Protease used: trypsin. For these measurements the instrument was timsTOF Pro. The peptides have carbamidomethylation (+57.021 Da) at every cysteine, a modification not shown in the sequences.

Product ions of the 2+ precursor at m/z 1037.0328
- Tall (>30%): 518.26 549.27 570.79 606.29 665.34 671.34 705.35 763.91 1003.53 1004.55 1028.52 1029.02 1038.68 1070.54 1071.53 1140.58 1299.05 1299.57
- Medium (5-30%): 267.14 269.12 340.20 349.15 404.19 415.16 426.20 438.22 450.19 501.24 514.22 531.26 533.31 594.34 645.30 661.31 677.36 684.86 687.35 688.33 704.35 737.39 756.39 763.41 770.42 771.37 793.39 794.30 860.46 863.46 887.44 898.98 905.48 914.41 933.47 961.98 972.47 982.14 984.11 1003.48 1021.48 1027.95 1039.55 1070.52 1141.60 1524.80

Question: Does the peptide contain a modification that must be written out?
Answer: Negative.

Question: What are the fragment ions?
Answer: 518.26: y4; 665.34: y5; 793.39: y6; 1003.53: y8; 1140.58: y9; 570.79: y9++; 684.86: y11++; 1524.80: y13; 349.15: b3; 450.19: b4; 549.27: b5; 606.29: b6; 705.35: b7; 933.47: b9; 1070.52: b10; 501.24: y4-NH3; 531.26: b5-H2O; 687.35: b7-H2O; 688.33: b7-NH3; 1028.52: precursor-NH3++; 404.19: QFQ internal; 1029.02: precursor-NH3++ isotope

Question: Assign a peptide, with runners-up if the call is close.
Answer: YNATVGVEVHPLQFQTNR (99%)

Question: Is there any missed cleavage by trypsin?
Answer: No missed sites.